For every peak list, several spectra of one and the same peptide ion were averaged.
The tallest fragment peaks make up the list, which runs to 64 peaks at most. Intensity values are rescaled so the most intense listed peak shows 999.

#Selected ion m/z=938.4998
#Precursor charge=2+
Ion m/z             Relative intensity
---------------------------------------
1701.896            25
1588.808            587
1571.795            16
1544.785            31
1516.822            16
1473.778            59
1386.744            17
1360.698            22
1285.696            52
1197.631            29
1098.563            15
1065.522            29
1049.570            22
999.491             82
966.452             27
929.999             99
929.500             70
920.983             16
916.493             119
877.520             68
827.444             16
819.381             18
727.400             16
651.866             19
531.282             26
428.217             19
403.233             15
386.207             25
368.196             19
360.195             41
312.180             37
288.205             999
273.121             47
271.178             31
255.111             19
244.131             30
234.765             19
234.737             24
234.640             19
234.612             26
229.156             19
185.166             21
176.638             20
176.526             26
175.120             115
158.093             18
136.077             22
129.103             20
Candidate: GNTISTPRGDVVYLDLR 0.99
Mods: none | Chemical formula: C81H134N24O27 | Calculated monoisotopic mass: 1874.9850 Da | Share of listed intensity explained: 80% | Backbone bonds with an ion: 11 of 16 | Protein: Fumarate reductase flavoprotein subunit (frdA, P00363) | Order taken from the database: G1-T3, S5-T6, P7-R8, G9-D10
Peak labels: immonium Y = 136.077, y_1-17 = 158.093, y_1 = 175.120, b_3-18 = 255.111, y_2-17 = 271.178, b_3 = 273.121, y_2 = 288.205, b_4-18 = 368.196, b_4 = 386.207, y_3 = 403.233, y_11^2 = 651.866, b_8 = 827.444, y_7 = 877.520, parent-18^2 = 929.500, parent-17^2 = 929.999, b_10 = 999.491, y_9 = 1049.570, b_11 = 1098.563, b_12 = 1197.631, y_11-17 = 1285.696, b_13 = 1360.698, y_12-17 = 1386.744, b_14 = 1473.778, b_15-17 = 1571.795, b_15 = 1588.808, b_16 = 1701.896

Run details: Taxonomy: Escherichia coli. For these spectra the fragmentation method was HCD.